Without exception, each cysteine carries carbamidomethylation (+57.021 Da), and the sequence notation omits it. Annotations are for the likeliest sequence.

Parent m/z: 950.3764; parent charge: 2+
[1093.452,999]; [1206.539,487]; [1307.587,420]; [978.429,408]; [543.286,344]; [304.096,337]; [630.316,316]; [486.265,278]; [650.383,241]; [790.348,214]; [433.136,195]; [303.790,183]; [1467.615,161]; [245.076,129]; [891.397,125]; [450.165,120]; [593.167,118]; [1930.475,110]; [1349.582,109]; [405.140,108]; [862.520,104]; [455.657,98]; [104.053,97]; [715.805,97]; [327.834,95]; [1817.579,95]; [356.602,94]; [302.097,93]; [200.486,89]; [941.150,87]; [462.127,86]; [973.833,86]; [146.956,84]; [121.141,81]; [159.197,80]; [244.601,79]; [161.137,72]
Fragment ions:
486.265	y4
543.286	y5
630.316	y6
790.348	y7
891.397	y8
978.429	y9
1093.452	y10
1206.539	y11
1307.587	y12
1467.615	y13
304.096	b3
433.136	b4
593.167	b5
405.140	a4
245.076	DE internal
302.097	GDE internal
462.127	GDEC internal
104.053	imm. M
Candidate: MGDECTIDSTCSGPNQK, very strong, 99%
Mods: only the fixed ones; Elemental formula: C72H118N22O32S3; Share of listed intensity explained: 71%; Source protein: Neurogenic locus notch homolog protein 1-like isoform X1 (LOC116305499, A0A6P8IW82); Position in protein: 1031-1047; Order taken from the database: M1-D3, P14-K17

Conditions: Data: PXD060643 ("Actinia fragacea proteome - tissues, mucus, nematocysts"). Taxon: Actinia fragacea. The protease here was trypsin. The instrument was Q Exactive HF, and the fragmentation method was HCD.